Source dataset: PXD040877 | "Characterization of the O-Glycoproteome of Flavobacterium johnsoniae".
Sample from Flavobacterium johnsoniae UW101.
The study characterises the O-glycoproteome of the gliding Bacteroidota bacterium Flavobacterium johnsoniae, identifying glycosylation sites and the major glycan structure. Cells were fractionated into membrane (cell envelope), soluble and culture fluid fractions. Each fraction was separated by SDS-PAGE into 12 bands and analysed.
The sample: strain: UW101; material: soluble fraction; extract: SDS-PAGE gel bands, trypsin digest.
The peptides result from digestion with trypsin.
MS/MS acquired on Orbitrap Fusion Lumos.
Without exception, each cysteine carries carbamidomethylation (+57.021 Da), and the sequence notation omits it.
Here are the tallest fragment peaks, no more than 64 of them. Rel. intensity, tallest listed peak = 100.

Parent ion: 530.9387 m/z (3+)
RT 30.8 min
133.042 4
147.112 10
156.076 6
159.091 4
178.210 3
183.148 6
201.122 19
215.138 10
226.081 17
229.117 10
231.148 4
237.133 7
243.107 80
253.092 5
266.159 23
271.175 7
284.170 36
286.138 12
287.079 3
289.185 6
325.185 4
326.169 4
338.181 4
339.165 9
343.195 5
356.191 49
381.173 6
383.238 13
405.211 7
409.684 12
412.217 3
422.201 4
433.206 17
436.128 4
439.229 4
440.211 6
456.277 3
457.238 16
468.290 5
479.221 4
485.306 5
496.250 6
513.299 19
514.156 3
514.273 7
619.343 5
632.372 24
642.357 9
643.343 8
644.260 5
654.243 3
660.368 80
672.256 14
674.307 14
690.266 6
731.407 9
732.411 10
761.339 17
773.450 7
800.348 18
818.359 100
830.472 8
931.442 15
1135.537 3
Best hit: KVDLGFIGSCMVHK
Posterior probability: 0.99
Modifications: only the fixed ones
Elemental formula: C70H115N19O19S2
Calculated mass: 1589.8058 Da
Error: -7.2 ppm
Matched intensity: 63%
Bond coverage: 11 of 13
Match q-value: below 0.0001
Protein: Aconitase (Fjoh_1951, A5FII7)
Location: 747-760
Neutral mass: 1589.794 Da
Residues the ladder does not order: K1-D3
Peak annotations:
818.359: y7
660.368: b6
284.170: y2
632.372: a6
266.159: y2-H2O
513.299: b5
201.122: internal-DL-CO
800.348: y7-H2O
761.339: y6
433.206: internal-DLGF
931.442: y8
674.307: y5
383.238: y3
286.138: internal-DLG
409.684: y7++
147.112: y1
229.117: internal-DL
642.357: b6-H2O
830.472: b8
643.343: b6-NH3
514.273: y4
773.450: b7
237.133: internal-VH
405.211: internal-FIGS
381.173: y6++
343.195: b3
485.306: a5
133.042: imm C(cam)
325.185: b3-H2O
326.169: b3-NH3
436.128: internal-GSCM
1135.537: y10
456.277: b4